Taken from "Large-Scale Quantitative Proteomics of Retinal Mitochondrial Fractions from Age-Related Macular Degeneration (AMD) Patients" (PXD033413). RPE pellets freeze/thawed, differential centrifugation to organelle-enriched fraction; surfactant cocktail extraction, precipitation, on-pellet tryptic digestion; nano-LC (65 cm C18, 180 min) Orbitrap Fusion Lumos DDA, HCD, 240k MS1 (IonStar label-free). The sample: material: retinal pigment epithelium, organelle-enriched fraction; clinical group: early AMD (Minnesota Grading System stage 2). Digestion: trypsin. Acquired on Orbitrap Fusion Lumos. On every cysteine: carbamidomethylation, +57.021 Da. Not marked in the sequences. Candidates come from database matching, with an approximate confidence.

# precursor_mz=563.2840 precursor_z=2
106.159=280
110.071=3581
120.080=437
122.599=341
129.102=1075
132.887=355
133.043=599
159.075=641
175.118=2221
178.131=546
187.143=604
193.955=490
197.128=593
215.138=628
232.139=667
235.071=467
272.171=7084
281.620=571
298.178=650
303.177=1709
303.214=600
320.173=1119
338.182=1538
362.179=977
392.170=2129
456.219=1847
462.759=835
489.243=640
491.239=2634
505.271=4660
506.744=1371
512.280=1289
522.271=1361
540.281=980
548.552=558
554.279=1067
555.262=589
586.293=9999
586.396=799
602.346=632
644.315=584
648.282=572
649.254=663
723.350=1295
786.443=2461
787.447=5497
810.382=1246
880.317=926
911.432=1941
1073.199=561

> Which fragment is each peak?
175.12: y1+ +R
303.18: y2+ +Q
489.24: y4+ +GE
586.29: y5+ +P
723.35: y6+ +H
362.18: y6++
810.38: y7+ +S
911.43: y8+ +T
456.22: y8++
506.74: y9++ +T
215.14: b2+ +LT
540.28: b5+ +TSH
197.13: b2-H2O+
298.18: b3-H2O+
522.27: b5-H2O+
187.14: a2+
512.28: a5+
554.28: p-H2O++
110.07: Imm-H

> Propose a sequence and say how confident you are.
1. LTTSHPGEQR - 99%

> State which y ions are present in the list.
y1, y2, y4, y5, y6, y7, y8 and y9.

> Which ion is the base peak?
mz=586.293; ion=y5+; description=the last 5 residues (PGEQR), charge 1+

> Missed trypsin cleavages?
None.

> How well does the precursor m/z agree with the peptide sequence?
The m/z should be 563.2860 in theory, so the error is -3.5 ppm.